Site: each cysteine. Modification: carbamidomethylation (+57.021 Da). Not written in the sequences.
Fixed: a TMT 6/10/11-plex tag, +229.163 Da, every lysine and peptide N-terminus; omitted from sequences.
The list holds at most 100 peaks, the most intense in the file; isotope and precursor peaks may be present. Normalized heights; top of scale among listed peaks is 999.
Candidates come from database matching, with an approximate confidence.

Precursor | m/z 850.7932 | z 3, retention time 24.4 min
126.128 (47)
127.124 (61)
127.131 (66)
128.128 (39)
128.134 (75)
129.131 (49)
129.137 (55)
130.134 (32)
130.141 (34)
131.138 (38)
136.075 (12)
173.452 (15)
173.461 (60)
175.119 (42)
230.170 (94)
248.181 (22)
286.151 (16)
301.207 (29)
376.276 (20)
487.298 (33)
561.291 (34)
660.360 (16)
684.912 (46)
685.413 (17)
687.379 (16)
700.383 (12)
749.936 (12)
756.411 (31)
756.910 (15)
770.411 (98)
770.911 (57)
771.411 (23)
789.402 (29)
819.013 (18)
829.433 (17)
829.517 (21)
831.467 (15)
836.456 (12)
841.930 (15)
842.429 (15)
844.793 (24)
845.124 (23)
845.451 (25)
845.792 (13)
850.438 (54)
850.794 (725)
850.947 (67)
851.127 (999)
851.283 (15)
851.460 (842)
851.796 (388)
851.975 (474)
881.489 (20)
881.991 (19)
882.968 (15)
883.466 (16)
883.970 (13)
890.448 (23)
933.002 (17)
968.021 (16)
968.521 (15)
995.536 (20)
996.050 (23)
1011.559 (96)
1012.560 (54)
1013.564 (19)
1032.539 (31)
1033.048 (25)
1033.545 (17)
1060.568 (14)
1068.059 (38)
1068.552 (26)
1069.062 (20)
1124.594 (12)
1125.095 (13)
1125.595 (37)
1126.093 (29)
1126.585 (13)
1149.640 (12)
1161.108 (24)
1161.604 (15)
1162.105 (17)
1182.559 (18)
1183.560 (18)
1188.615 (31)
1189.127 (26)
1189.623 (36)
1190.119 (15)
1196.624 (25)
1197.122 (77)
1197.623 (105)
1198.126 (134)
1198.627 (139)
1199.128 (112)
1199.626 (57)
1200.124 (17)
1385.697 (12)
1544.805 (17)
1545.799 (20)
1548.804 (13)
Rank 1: AMEVETYEKPQVAEALQR (99%)
Monoisotopic mass: 2549.3565 Da
Explained intensity: 72%
Bonds covered: 14 of 17
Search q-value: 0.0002
Organism: Homo sapiens
Residues the ladder does not order: M2-E3, Y7-E8, P10-Q11
Fragment annotation: {"175.119": "y1", "487.298": "y4", "687.379": "y6", "1011.559": "y9", "684.912": "y10²⁺", "881.489": "y13²⁺", "995.536": "y15²⁺", "1125.595": "y17²⁺", "301.207": "b1", "561.291": "b3", "660.360": "b4", "789.402": "b5", "890.448": "b6", "1182.559": "b8", "770.411": "b9²⁺", "882.968": "b11²⁺", "968.021": "b13²⁺", "1032.539": "b14²⁺", "1068.059": "b15²⁺", "1124.594": "b16²⁺", "286.151": "y2-NH3", "844.793": "precursor-H2O³⁺", "850.794": "precursor³⁺", "136.075": "Imm-Y", "230.170": "cleaved tag", "126.128": "reporter ion", "127.124": "reporter ion", "127.131": "reporter ion", "128.128": "reporter ion", "128.134": "reporter ion", "129.131": "reporter ion", "129.137": "reporter ion", "130.134": "reporter ion", "130.141": "reporter ion", "131.138": "reporter ion", "685.413": "y10²⁺ iso1", "770.911": "b9²⁺ iso1", "771.411": "b9²⁺ iso2", "845.124": "precursor-H2O³⁺ iso1", "845.451": "precursor-H2O³⁺ iso2", "845.792": "precursor-H2O³⁺ iso3", "851.127": "precursor³⁺ iso1", "851.460": "precursor³⁺ iso2", "851.796": "precursor³⁺ iso3", "881.991": "y13²⁺ iso1", "883.466": "b11²⁺ iso1", "883.970": "b11²⁺ iso2", "968.521": "b13²⁺ iso1", "1012.560": "y9 iso1", "1013.564": "y9 iso2", "1033.048": "b14²⁺ iso1", "1033.545": "b14²⁺ iso2", "1068.552": "b15²⁺ iso1", "1069.062": "b15²⁺ iso2", "1125.095": "b16²⁺ iso1", "1126.093": "y17²⁺ iso1", "1126.585": "y17²⁺ iso2", "1183.560": "b8 iso1"}

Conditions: The biological source of the sample is Homo sapiens. Conditions of this sample: material: sperm from semen; clinical group: normal. Proteolytic enzyme: trypsin. These are HCD spectra acquired on Orbitrap Fusion.